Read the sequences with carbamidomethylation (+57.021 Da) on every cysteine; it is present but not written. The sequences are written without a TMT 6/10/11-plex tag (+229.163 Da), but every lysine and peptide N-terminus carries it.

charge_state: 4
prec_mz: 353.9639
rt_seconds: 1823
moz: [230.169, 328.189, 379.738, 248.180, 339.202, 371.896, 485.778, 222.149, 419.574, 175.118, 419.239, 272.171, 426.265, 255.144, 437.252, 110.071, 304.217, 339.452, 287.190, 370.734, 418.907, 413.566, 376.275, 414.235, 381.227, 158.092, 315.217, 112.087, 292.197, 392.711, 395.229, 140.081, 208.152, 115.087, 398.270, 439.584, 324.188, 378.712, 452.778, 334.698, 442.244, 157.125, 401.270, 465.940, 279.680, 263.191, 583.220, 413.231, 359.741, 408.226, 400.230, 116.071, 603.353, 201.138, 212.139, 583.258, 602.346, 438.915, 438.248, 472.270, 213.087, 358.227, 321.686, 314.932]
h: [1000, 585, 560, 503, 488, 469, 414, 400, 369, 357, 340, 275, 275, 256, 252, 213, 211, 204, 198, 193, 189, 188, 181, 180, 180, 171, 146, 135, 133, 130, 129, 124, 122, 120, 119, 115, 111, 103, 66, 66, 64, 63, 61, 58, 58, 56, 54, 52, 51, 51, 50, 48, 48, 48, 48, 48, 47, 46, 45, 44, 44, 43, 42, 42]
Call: GRPDEKPR 0.99
Modified residues: only the fixed ones | Mass error: -2.6 ppm | Share of listed intensity explained: 49% | Protein match: Hepatoma-derived growth factor-related protein 2 (Hdgfl2, Q3UMU9) | Neutral mass: 1411.826 Da | Residues the ladder does not order: none
Peak labels: 230.169: intact tag, 328.189: b4++, 379.738: y4++, 485.778: y6++, 222.149: b2++, 175.118: y1+, 272.171: y2+, 426.265: b2-NH3+, 255.144: y2-NH3+, 437.252: y5++, 287.190: b1+, 370.734: y4-H2O++, 381.227: b6+++, 158.092: y1-NH3+, 315.217: y3++, 112.087: imm(R-NH3), 392.711: b5++, 324.188: y6+++

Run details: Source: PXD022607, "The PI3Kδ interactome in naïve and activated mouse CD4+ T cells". The sample was sourced from Mus musculus. Sample conditions: material: CD4+ T cell blasts; extract: streptavidin affinity purification; mixed: p110δ-AviTag vs control pull-down, unstimulated vs TCR-stimulated. The proteins were cleaved with trypsin. Which instrument and fragmentation? Q Exactive Plus and HCD.